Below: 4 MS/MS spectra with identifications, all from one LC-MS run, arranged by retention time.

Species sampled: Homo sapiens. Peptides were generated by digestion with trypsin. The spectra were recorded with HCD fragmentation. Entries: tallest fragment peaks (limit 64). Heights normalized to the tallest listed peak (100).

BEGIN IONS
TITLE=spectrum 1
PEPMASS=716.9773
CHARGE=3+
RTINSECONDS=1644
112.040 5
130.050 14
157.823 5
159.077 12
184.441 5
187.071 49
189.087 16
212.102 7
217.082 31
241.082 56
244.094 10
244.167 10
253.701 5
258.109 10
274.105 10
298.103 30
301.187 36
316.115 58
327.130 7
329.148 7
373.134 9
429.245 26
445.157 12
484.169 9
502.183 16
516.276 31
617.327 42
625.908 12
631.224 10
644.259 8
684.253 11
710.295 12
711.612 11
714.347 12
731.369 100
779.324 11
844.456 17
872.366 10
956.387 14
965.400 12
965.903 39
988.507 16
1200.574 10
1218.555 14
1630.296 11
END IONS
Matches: {"[Acetyl]-SEGEGEAASADDGSLNTSGAGPK": "secure"}
Source protein: BRISC and BRCA1-A complex member 1 (BABAM1, Q9NWV8)
Species: Homo sapiens
Matched peaks:
ion	m/z
y2	244.167
y3	301.187
y5	429.245
y6	516.276
y7	617.327
y8	731.369
y9	844.456
y11	988.507
y13	1218.555
b1	130.050
b3	316.115
b4	445.157
b5	502.183
b6	631.224
y8-17	714.347
b2-18	241.082
b3-18	298.103
b5-18	484.169
b7-18	684.253
internal AS	159.077
internal EG	187.071
internal TS	189.087
internal GEG	244.094
internal GEA	258.109
internal SAD	274.105
internal GEAA	329.148
internal EGEG	373.134

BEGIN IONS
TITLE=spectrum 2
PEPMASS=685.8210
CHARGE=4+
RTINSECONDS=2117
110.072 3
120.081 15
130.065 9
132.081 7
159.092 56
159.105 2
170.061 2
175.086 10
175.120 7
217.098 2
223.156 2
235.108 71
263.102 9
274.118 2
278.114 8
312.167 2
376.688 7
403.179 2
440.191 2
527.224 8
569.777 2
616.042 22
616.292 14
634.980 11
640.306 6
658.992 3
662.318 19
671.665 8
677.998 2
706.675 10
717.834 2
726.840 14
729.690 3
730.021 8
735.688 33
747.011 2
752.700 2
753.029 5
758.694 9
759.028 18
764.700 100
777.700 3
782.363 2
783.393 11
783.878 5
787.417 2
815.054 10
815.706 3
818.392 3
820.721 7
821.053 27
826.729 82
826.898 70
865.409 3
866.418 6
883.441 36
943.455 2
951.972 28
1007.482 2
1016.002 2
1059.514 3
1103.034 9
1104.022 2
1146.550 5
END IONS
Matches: {"DFWSSSQHISIEGQKEEERYER": "secure"}
Source protein: Lys-63-specific deubiquitinase BRCC36 (BRCC3, P46736)
Species: Homo sapiens
Matched peaks:
ion	m/z
y1	175.120
y4^2	312.167
y5^2	376.688
y8^2	569.777
y10^2	662.318
y11^2	726.840
y13^2	826.898
y14^2	883.441
y15^2	951.972
y15^3	634.980
y16^2	1016.002
y17^2	1059.514
y17^3	706.675
y18^2	1103.034
y18^3	735.688
y19^2	1146.550
y19^3	764.700
y20^3	826.729
b2	263.102
b19^3	758.694
y11-18^2	717.834
y13-17^2	818.392
y15-17^2	943.455
y16-17^2	1007.482
a2	235.108
internal WS	274.118
internal SSQH	440.191
H immonium	110.072
F immonium	120.081
W immonium	159.092
b19^3 M+1	759.028

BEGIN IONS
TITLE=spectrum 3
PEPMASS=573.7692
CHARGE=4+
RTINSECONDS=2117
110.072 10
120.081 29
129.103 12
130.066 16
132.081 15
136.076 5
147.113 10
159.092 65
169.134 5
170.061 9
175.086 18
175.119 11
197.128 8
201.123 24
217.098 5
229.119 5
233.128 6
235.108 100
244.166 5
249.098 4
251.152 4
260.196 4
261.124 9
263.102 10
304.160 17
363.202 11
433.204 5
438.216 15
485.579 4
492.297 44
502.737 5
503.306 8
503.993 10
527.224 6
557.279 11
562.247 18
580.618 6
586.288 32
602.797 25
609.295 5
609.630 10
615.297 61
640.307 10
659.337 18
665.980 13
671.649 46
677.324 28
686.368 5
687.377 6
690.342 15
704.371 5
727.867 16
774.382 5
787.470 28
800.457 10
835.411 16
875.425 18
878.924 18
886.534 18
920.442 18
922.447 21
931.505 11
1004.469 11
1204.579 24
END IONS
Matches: {"DFWSSSQHISIEGQKEEER": "secure"}
Source protein: Lys-63-specific deubiquitinase BRCC36 (BRCC3, P46736)
Species: Homo sapiens
Matched peaks:
ion	m/z
y1	175.119
y2	304.160
y3	433.204
y4	562.247
y5	690.342
y7	875.425
y7^2	438.216
y8	1004.469
y8^2	502.737
y10	1204.579
y10^2	602.797
y11^2	659.337
y12^2	727.867
y12^3	485.579
y14^2	835.411
y14^3	557.279
y15^2	878.924
y15^3	586.288
y16^2	922.447
y16^3	615.297
y17^3	677.324
b2	263.102
a2	235.108
internal IS	201.123
internal HI	251.152
H immonium	110.072
F immonium	120.081
W immonium	159.092

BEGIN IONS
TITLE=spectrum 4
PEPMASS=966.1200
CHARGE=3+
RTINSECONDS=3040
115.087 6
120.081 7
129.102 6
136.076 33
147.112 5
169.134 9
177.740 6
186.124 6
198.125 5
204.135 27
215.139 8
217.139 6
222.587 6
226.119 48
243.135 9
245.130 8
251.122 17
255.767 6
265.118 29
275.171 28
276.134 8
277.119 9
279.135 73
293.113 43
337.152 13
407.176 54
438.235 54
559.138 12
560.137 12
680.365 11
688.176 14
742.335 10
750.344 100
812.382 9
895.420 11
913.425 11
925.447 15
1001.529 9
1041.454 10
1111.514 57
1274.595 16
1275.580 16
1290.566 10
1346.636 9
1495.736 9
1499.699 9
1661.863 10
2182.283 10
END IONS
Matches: {"LMFEYQTLLEEPQYGENMEIYAGK": "probable"}
Source protein: BRISC and BRCA1-A complex member 2 (BABAM2, Q9NXR7)
Species: Homo sapiens
Matched peaks:
ion	m/z
y1	147.112
y2	204.135
y3	275.171
y4	438.235
y6	680.365
y8	925.447
y10	1111.514
y11	1274.595
y13	1499.699
y13^2	750.344
b2	245.130
b7	913.425
y1-18	129.102
y2-18	186.124
a2	217.139
internal PQ-28	198.125
internal TL	215.139
internal PQ	226.119
internal LE	243.135
internal EY-28	265.118
internal FE	277.119
internal EY	293.113
F immonium	120.081
Y immonium	136.076